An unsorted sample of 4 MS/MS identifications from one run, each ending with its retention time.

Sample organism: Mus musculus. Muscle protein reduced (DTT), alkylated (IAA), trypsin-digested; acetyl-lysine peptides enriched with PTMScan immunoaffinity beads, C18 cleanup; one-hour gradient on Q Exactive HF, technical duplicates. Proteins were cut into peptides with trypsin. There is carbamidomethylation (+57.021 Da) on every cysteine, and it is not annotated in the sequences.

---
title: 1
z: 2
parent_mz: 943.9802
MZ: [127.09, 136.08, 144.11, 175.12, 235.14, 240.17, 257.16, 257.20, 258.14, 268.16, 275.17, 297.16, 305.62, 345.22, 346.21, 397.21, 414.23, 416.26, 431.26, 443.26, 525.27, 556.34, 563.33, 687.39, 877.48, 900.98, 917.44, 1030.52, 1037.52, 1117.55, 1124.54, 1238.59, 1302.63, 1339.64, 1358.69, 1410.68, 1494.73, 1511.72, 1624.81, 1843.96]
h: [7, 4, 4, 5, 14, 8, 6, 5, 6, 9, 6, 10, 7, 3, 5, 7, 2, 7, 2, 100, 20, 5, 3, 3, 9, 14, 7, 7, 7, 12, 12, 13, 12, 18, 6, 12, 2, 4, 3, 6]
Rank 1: YVITATNSCGSK[Acetyl]FAAVR (fairly high)
Interpreted peaks: 136.08: immonium Y; 175.12: y1; 235.14: a2; 257.16: y2-NH3; 345.22: y3; 416.26: y4; 563.33: y5; 877.48: y8; 1037.52: y9; 1124.54: y10; 1238.59: y11; 1339.64: y12; 1410.68: y13; 1511.72: y14; 1624.81: y15
Eluted at 49.5 min

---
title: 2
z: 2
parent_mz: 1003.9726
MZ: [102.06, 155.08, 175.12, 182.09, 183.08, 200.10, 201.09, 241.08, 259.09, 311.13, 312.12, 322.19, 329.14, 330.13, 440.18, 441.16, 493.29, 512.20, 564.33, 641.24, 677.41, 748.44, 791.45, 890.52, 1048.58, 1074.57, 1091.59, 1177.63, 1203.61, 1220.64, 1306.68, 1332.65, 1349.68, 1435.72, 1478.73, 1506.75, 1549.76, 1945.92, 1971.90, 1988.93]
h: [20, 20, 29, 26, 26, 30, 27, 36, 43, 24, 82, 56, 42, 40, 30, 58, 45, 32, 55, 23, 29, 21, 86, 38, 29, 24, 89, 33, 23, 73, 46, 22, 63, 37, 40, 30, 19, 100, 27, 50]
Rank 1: QAEEAEEQANTNLSK[Acetyl]FR (high)
Interpreted peaks: 102.06: immonium E; 175.12: y1; 182.09: b2-H2O; 183.08: b2-NH3; 200.10: b2; 201.09: AE internal; 241.08: EE-H2O internal; 259.09: EE internal; 311.13: b3-H2O; 312.12: b3-NH3; 322.19: y2; 329.14: b3; 330.13: AEE internal; 440.18: b4-H2O; 441.16: b4-NH3; 512.20: b5-NH3; 641.24: b6-NH3; 1074.57: y9-H2O; 1203.61: y10-NH3; 1220.64: y10; 1332.65: y11-NH3; 1349.68: y11; 1478.73: y12; 1549.76: y13
Eluted at 46.2 min

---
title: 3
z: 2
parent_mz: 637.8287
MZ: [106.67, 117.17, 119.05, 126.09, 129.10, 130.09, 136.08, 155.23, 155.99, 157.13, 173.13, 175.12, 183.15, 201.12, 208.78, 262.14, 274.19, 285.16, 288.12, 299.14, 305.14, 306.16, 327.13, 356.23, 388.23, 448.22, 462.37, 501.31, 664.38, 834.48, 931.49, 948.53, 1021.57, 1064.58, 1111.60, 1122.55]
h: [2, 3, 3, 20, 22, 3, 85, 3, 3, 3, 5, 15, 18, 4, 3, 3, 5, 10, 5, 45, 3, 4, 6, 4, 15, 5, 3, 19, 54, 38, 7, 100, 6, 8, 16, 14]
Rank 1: YYNK[Acetyl]YINVR (high)
Interpreted peaks: 126.09: immonium K(ac)-NH3; 136.08: immonium Y; 175.12: y1; 274.19: y2; 285.16: NK[Acetyl] internal; 299.14: a2; 327.13: b2; 388.23: y3; 448.22: YNK[Acetyl] internal; 501.31: y4; 664.38: y5; 834.48: y6; 931.49: y7-NH3; 948.53: y7; 1111.60: y8
Eluted at 45.6 min

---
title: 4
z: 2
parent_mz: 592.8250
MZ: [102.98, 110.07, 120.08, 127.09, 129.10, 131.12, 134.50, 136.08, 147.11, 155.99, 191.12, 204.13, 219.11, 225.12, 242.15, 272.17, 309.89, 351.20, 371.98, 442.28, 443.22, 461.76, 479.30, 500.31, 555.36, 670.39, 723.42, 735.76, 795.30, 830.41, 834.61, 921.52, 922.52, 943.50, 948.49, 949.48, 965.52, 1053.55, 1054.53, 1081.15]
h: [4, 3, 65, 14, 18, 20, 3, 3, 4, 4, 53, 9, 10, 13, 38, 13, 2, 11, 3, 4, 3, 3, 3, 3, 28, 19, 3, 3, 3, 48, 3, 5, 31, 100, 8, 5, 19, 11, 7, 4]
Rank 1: LQICDIK[Acetyl]PR (high)
Interpreted peaks: 225.12: b2-NH3; 242.15: b2; 272.17: y2; 442.28: y3; 555.36: y4; 670.39: y5; 830.41: y6; 943.50: y7; 1053.55: y8-H2O; 1054.53: y8-NH3
Eluted at 47.6 min